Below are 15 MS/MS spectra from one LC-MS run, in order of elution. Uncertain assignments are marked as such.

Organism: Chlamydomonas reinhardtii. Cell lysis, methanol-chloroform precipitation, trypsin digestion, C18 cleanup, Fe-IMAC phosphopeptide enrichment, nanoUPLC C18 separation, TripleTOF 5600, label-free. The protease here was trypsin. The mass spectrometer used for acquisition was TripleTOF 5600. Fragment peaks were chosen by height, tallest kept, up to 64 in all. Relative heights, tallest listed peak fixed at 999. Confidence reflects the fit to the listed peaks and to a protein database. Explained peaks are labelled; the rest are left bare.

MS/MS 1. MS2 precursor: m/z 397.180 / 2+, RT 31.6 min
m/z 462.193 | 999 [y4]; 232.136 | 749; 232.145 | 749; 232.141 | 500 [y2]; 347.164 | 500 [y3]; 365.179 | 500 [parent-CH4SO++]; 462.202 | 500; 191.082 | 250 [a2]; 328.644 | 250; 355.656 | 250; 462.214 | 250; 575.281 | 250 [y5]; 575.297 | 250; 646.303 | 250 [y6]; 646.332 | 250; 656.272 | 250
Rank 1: M(ox)ALDDGR
Conf.: very strong, 98%
Other candidates: none in contention
Calculated mass: 792.3436 Da | Protein's organism: Chlamydomonas reinhardtii | Neutral mass: 792.345 Da

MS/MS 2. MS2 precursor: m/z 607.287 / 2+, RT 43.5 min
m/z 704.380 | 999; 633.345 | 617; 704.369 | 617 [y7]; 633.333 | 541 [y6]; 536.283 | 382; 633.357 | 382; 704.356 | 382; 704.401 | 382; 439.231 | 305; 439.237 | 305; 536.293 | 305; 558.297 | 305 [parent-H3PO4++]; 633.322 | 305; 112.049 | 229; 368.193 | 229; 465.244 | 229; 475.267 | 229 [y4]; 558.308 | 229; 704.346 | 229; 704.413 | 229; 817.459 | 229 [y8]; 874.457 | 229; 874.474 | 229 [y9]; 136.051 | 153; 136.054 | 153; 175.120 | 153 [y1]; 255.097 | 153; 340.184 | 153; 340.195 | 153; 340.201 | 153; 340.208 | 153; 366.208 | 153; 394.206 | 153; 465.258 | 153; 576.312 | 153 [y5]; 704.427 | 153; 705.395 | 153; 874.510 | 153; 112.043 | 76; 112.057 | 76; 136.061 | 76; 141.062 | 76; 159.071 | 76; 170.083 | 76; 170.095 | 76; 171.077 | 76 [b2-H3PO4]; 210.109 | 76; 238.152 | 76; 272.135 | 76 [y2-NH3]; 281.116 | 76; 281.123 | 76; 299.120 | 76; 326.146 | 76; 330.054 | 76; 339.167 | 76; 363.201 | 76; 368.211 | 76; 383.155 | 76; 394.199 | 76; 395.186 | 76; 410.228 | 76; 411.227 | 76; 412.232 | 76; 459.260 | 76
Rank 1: TS(ph)AGLAGTSVNR
Conf.: moderate, 65%
Other candidates: T(ph)SAGLAGTSVNR [very weak, 30%]
Protein's organism: Chlamydomonas reinhardtii | Neutral mass: 1212.559 Da

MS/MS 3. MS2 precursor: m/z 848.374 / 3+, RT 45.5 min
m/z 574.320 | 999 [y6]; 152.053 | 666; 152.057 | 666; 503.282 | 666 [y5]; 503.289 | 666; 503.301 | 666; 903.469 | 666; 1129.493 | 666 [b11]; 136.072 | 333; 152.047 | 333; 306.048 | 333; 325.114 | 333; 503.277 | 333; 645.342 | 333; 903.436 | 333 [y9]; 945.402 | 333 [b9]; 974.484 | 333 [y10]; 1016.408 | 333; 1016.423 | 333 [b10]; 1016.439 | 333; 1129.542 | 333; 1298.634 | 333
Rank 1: VRSEDEGDGAITS(ph)GDAEEAAPASTK
Conf.: moderate, 70%
Other candidates: VRSEDEGDGAIT(ph)SGDAEEAAPASTK [very weak, 20%]
Protein's organism: Chlamydomonas reinhardtii | Neutral mass: 2542.100 Da

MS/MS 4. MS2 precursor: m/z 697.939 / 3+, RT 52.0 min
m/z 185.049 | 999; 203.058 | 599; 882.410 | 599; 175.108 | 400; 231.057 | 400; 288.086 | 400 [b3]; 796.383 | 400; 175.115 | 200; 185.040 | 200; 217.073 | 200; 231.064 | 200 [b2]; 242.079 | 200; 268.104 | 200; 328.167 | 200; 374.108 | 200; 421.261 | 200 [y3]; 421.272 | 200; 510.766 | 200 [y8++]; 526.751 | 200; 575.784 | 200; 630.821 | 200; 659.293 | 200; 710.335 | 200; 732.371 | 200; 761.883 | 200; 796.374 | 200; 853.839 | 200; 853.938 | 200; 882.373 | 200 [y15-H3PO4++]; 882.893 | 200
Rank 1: DDGDS(ph)EDEEAERQDFVR
Conf.: strong, 90%
Other candidates: none in contention
Calculated mass: 2090.7702 Da | Protein's organism: Chlamydomonas reinhardtii | Neutral mass: 2090.795 Da

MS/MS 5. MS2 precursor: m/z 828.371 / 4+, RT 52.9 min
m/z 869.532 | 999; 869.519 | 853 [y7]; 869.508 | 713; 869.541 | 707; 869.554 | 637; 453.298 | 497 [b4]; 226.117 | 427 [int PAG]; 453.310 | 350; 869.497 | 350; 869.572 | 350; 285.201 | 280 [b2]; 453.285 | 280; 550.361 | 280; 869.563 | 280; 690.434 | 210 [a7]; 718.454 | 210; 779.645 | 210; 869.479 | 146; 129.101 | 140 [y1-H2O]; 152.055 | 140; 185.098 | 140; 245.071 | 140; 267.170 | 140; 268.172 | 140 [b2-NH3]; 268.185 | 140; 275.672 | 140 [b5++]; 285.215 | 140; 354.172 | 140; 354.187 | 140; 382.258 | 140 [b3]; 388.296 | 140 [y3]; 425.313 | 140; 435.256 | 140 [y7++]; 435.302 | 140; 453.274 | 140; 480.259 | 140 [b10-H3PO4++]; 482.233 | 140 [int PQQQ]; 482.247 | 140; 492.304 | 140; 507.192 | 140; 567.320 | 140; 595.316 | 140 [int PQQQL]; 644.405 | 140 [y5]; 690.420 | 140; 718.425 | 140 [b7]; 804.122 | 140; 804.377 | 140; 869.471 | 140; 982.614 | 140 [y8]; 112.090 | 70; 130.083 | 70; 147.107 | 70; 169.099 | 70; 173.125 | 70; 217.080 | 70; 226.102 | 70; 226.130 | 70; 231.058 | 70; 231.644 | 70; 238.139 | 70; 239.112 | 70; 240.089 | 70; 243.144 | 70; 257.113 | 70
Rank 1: KRPAPPAGS(ph)DDDDGDLS(ph)DDDELPQQQLKK
Conf.: strong, 90%
Other candidates: none in contention
Calculated mass: 3309.4076 Da | Protein's organism: Chlamydomonas reinhardtii | Neutral mass: 3309.455 Da

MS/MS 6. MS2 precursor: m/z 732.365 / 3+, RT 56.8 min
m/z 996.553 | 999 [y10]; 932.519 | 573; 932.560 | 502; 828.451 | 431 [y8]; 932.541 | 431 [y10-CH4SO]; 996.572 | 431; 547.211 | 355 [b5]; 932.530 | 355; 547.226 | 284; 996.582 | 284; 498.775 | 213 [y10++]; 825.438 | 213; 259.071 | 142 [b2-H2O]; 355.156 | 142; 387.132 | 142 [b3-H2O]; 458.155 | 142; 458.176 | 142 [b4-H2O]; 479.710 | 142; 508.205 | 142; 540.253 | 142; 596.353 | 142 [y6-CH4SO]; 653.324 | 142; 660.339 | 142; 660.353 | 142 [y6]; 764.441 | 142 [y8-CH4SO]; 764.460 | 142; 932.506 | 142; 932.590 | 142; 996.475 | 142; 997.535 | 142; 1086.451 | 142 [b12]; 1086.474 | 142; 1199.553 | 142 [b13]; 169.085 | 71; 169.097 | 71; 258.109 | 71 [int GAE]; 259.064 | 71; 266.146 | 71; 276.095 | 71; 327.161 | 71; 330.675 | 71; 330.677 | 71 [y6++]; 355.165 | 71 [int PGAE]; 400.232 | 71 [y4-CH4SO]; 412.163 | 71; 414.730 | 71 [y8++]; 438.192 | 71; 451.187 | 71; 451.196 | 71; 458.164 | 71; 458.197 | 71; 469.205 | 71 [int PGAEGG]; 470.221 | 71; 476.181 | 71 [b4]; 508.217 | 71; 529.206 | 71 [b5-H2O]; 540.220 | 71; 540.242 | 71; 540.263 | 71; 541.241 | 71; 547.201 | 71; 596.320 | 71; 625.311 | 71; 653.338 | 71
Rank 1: EM(ox)QAAPGAEGGALPAPAPVAAM(ox)R
Conf.: strong, 90%
Other candidates: none in contention
Calculated mass: 2194.0511 Da | Protein's organism: Chlamydomonas reinhardtii | Neutral mass: 2194.073 Da

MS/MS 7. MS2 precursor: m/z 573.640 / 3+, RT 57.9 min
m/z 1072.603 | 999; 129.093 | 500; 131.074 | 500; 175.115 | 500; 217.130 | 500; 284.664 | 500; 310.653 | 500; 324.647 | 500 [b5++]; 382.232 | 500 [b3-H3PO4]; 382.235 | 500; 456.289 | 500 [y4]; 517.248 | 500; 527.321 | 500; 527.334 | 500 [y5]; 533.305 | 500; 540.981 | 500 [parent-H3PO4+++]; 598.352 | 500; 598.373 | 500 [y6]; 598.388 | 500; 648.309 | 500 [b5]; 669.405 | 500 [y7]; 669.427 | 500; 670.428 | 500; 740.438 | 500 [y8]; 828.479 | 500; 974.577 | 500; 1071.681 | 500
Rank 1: RRS(ph)PAPFSAAAALPAR
Conf.: moderate, 75%
Other candidates: RRSPAPFS(ph)AAAALPAR [very weak, 10%]
Protein's organism: Chlamydomonas reinhardtii | Neutral mass: 1717.898 Da

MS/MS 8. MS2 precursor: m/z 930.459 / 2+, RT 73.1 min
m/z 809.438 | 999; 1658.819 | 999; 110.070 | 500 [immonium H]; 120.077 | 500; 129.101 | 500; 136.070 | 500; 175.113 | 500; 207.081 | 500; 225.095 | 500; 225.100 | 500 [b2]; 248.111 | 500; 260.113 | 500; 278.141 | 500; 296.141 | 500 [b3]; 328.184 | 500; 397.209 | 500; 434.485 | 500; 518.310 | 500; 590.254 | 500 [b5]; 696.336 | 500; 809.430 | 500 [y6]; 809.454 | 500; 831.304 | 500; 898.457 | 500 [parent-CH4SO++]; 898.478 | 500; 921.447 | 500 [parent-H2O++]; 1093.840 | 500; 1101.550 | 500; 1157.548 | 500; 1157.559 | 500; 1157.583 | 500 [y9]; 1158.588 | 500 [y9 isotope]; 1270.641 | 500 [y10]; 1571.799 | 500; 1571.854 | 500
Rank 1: HSAFM(ox)IGYQPQFYVR
Conf.: strong, 90%
Other candidates: none in contention
Calculated mass: 1858.8825 Da | Protein's organism: Chlamydomonas reinhardtii | Neutral mass: 1858.903 Da

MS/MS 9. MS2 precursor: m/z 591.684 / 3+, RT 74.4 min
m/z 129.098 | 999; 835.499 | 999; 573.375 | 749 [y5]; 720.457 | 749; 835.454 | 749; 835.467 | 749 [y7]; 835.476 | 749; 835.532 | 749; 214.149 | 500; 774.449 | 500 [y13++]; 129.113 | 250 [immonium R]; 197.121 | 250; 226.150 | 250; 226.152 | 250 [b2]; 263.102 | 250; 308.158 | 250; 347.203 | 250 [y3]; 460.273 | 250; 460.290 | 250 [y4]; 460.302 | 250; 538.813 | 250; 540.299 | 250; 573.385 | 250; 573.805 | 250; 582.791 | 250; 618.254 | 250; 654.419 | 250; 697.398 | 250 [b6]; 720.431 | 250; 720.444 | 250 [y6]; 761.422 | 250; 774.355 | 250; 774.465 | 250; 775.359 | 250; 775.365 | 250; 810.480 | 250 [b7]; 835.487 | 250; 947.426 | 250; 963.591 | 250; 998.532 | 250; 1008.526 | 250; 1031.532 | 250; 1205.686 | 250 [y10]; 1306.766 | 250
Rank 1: PKQITEIKDFLLTAR
Conf.: very strong, 99%
Other candidates: none in contention
Calculated mass: 1772.0196 Da | Protein's organism: Chlamydomonas reinhardtii | Neutral mass: 1772.030 Da

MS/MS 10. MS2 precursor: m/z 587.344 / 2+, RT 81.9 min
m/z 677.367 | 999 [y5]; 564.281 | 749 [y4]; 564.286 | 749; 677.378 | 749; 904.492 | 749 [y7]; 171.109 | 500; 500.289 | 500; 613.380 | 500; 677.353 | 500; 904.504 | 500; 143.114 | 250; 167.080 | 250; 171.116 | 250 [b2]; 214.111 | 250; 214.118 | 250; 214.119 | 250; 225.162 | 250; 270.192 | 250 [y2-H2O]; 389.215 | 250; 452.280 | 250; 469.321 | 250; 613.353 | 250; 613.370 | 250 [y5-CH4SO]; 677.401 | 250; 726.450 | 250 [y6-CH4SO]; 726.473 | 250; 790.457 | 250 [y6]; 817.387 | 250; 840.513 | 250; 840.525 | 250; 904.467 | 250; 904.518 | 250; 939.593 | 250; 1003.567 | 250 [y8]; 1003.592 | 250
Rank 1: AVVNLLEM(ox)LR
Conf.: very strong, 99%
Other candidates: none in contention
Calculated mass: 1172.6587 Da | Protein's organism: Chlamydomonas reinhardtii | Neutral mass: 1172.673 Da

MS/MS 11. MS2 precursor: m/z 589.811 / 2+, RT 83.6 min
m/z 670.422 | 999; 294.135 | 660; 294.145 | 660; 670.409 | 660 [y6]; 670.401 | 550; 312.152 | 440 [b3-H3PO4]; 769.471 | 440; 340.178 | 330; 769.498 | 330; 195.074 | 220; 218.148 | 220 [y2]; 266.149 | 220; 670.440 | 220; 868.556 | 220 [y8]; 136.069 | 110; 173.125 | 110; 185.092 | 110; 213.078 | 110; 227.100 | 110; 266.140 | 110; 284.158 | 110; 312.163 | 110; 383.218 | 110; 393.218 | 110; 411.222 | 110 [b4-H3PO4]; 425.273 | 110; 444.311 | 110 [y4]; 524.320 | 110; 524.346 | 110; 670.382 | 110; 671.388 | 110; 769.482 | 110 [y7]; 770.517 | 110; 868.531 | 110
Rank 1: (ac)-S(ph)TVVPELLAK
Conf.: weak, 55%
Other candidates: (ac)-ST(ph)VVPELLAK [weak, 45%]
Protein's organism: Chlamydomonas reinhardtii | Neutral mass: 1177.607 Da

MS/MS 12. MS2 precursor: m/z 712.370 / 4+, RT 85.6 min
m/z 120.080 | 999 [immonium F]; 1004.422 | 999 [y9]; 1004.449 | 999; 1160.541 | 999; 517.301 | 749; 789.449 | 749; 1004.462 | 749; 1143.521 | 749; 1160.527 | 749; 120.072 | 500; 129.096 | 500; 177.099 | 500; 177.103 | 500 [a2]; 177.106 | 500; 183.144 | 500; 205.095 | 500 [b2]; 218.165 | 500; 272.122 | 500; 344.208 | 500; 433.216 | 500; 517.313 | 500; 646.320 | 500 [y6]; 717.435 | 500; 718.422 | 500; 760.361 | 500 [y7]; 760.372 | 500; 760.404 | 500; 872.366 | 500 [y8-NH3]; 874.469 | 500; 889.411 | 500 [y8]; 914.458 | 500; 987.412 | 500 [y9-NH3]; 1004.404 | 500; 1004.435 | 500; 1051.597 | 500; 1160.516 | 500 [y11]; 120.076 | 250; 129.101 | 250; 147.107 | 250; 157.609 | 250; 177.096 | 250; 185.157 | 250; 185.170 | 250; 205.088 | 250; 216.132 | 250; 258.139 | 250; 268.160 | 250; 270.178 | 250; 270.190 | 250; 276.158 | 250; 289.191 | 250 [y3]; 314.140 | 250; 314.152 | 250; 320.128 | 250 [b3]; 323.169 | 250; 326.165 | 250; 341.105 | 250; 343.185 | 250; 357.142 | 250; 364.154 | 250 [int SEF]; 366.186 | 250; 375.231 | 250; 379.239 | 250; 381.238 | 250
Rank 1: GFDPLGLSKPSEFVVIGVDENDQNAAK
Conf.: strong, 90%
Other candidates: none in contention
Calculated mass: 2845.4134 Da | Protein's organism: Chlamydomonas reinhardtii | Neutral mass: 2845.451 Da

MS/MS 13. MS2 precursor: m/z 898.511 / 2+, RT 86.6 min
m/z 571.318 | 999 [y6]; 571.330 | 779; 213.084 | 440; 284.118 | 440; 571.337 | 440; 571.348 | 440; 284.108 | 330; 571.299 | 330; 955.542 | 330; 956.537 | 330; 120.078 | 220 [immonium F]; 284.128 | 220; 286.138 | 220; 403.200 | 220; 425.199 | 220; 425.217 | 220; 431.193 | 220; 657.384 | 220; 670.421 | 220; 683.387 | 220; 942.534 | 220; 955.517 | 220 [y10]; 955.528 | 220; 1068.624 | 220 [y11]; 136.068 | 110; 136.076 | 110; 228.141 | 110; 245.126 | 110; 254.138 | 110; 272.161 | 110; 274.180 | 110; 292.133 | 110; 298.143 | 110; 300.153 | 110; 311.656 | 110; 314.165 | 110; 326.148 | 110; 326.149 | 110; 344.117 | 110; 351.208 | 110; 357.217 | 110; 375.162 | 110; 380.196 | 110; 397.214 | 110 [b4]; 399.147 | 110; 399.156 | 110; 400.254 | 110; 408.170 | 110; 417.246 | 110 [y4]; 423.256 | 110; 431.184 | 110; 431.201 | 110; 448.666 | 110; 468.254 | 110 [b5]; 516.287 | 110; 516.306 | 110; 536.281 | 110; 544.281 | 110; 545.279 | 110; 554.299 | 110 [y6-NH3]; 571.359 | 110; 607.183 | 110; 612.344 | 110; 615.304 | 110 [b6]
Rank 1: IAPDAFLLGEVVPGNGVK
Conf.: strong, 90%
Other candidates: none in contention
Calculated mass: 1794.9880 Da | Protein's organism: Chlamydomonas reinhardtii | Neutral mass: 1795.007 Da

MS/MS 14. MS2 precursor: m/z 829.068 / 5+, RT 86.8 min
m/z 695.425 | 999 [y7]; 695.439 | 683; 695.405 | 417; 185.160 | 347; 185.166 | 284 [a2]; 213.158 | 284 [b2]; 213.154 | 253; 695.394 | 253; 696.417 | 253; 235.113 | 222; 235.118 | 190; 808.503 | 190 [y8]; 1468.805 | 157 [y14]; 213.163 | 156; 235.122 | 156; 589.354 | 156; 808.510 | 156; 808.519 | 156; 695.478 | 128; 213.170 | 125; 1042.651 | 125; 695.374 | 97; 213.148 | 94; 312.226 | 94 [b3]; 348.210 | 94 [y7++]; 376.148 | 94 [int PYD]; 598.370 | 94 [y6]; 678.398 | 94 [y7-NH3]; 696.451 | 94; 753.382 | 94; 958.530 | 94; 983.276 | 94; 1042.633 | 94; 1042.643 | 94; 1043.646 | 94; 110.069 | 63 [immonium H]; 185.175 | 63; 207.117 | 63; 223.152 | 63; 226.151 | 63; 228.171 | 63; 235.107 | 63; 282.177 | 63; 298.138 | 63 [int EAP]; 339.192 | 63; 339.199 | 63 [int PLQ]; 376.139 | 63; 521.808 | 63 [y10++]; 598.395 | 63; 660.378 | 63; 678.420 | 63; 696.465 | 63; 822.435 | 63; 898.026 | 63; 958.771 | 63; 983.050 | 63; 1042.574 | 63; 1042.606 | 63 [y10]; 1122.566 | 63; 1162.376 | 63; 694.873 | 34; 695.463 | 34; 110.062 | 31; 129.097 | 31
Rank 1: LVVTSSAPLQHLPYDLGLELEAPKTPEAEPHLPPALAAR
Conf.: weak, 60%
Other candidates: none in contention
Neutral mass: 4140.304 Da

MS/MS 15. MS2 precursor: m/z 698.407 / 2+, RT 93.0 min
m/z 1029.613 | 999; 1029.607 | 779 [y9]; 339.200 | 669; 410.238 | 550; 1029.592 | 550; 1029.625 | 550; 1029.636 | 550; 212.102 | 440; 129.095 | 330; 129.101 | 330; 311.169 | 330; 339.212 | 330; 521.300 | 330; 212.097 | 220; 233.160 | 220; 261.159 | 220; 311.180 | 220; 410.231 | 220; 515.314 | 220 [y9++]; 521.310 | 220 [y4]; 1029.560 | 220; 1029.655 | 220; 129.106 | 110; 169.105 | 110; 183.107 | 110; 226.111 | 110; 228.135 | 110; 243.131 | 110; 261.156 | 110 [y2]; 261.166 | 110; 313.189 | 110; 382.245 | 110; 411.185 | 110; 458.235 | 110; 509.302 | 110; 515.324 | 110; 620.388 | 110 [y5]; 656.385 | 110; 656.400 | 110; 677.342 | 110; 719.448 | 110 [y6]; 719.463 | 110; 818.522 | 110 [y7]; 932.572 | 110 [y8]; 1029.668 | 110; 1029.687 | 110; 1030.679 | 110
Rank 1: (pyro)-QVGVPNVVVFLNK
Conf.: very strong, 99%
Other candidates: none in contention
Calculated mass: 1394.7922 Da | Protein's organism: Chlamydomonas reinhardtii | Neutral mass: 1394.799 Da